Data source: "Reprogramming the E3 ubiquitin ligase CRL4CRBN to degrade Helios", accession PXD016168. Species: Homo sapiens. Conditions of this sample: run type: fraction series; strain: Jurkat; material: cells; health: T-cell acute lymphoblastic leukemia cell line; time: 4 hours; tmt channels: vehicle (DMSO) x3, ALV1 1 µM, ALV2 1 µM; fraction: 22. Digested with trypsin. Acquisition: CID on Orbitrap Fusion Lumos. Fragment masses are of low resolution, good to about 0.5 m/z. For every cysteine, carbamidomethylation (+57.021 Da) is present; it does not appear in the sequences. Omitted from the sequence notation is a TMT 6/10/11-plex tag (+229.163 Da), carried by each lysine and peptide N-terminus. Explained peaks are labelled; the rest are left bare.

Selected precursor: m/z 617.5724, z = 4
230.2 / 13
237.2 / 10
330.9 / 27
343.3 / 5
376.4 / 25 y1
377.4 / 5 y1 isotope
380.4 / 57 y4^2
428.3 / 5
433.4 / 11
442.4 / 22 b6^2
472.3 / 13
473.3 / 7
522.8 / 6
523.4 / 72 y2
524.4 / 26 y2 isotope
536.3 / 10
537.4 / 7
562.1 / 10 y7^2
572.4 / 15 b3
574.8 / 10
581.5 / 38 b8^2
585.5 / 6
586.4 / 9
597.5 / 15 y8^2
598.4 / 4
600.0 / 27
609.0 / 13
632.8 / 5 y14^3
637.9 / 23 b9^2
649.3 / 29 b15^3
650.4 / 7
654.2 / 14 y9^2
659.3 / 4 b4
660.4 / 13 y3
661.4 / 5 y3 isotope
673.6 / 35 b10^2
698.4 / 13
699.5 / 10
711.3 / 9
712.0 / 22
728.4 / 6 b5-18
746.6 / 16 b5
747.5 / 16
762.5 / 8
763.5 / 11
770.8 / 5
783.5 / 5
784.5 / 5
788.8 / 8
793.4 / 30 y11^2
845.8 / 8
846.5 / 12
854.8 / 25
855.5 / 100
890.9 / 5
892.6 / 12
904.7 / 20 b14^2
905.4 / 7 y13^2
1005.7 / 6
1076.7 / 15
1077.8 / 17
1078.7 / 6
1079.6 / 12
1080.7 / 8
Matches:
- VNESSHYDLAFTDVHFK - 99%
Calculated mass: 2466.2585 Da; Error: +0.8 ppm; Explained intensity: 48%; Bond coverage: 11 of 16; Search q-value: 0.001; Protein match: Tripeptidyl-peptidase 2 (TPP2, P29144); Protein positions: 639-655; Taxon: Homo sapiens; Observed mass: 2466.260 Da